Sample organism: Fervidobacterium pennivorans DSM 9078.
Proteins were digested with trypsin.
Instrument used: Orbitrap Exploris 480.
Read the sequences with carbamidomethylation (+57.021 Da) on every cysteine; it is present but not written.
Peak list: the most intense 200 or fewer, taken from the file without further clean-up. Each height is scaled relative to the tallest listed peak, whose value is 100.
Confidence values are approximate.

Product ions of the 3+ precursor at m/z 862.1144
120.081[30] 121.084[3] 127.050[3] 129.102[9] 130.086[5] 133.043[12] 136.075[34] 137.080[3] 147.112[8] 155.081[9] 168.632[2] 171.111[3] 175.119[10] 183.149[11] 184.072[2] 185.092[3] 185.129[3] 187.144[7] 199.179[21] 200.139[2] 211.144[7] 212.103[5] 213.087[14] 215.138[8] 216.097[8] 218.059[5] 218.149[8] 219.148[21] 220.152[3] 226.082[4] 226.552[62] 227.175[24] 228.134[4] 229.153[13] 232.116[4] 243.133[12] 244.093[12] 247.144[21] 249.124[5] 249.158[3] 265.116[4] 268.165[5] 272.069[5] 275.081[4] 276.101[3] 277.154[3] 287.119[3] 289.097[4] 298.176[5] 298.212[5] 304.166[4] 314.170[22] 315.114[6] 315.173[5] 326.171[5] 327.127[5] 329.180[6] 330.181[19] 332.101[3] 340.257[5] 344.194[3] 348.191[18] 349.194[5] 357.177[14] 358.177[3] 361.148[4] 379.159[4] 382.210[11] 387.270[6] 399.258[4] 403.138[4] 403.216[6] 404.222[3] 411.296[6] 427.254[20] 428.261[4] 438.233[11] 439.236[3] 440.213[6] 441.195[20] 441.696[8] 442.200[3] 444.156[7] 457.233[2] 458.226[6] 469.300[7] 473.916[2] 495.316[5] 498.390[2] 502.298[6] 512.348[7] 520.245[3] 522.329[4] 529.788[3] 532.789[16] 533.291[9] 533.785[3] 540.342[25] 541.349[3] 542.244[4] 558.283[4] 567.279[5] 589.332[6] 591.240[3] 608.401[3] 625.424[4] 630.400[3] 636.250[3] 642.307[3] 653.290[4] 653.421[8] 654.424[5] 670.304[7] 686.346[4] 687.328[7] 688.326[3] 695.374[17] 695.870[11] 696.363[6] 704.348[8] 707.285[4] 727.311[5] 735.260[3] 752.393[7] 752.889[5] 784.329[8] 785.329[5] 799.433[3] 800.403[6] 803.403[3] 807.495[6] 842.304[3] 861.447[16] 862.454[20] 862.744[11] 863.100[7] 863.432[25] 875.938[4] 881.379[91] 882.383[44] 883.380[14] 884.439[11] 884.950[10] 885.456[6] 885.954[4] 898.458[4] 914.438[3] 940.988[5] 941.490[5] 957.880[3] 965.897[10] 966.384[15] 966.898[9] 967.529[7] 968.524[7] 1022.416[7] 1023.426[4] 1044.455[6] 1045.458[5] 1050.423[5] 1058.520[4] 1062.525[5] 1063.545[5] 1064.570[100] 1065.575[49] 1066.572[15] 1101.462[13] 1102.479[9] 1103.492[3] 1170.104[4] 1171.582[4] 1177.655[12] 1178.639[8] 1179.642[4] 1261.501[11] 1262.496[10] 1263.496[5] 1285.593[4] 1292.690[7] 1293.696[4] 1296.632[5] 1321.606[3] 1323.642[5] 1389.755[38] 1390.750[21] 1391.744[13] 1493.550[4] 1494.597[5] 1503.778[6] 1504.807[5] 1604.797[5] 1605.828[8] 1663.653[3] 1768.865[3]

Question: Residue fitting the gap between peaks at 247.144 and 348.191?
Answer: Gap 101.047: threonine (T), residue mass 101.048.

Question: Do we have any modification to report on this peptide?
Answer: None.

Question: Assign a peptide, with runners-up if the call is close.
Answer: VFTLNEIYTNPDIPSSYKDVIR, secure

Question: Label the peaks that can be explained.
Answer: 1064.570 [y9], 1065.575 [y9 13C], 136.075 [immonium Y], 120.081 [immonium F], 247.144 [b2], 219.148 [a2], 330.181 [b3-H2O], 348.191 [b3], 695.374 [y12++], 532.789 [y9++], 1066.572 [y9 13C2], 357.177 [internal LNE], 1177.655 [y10], 695.870 [y12++ 13C], 884.439 [y15++], 175.119 [y1], 533.291 [y9++ 13C], 687.328 [b6-NH3], 1292.690 [y11], 752.393 [y13++], 967.529 [y8], 329.180 [internal TLN], 1503.778 [y13], 440.213 [internal NPDI], 589.332 [y10++], 502.298 [y4], 387.270 [y3], 458.226 [internal TLNE], 349.194 [b3 13C], 752.889 [y13++ 13C], 326.171 [internal PDI], 327.127 [internal NPD], 1062.525 [y18++], 940.988 [y16++], 941.490 [y16++ 13C], 298.176 [internal IPS], 1063.545 [b9-H2O], 361.148 [internal YTN-H2O], 379.159 [internal YTN], 875.938 [y15-NH3++], 1293.696 [y11 13C], 686.346 [b6-H2O], 688.326 [b6-NH3 13C], 799.433 [b7-H2O], 220.152 [a2 13C], 630.400 [y5], 121.084 [immonium F 13C], 137.080 [immonium Y 13C], 358.177 [internal LNE 13C]